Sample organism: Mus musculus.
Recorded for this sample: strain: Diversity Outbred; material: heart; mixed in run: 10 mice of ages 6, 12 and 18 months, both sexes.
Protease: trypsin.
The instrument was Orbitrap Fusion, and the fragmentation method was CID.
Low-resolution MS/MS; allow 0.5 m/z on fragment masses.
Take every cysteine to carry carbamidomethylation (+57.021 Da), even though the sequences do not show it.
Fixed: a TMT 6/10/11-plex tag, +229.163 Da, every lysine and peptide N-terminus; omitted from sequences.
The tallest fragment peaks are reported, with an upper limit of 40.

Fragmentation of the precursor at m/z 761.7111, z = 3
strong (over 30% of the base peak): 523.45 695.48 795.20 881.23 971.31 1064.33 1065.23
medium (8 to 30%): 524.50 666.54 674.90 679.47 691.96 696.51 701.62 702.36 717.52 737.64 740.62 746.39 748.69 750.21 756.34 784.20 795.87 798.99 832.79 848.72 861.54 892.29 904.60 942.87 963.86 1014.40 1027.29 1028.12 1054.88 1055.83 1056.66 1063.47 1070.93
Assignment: LNMEAINYMAADGDFK + a sodium ion in place of a proton (+21.982 Da) (site open)
Est. probability: 0.90
Other candidates: nothing close
Precursor neutral mass: 2282.111 Da
Fragment ions:
523.45: y2 +FK
695.48: y4 +GD
691.96: y10^2
748.69: y11^2 +I
784.20: y12^2 +A
848.72: y13^2 +E
971.31: y15^2 +NM
717.52: b4
795.20: b12^2
881.23: b14^2 +GD
524.50: y2 iso1
696.51: y4 iso1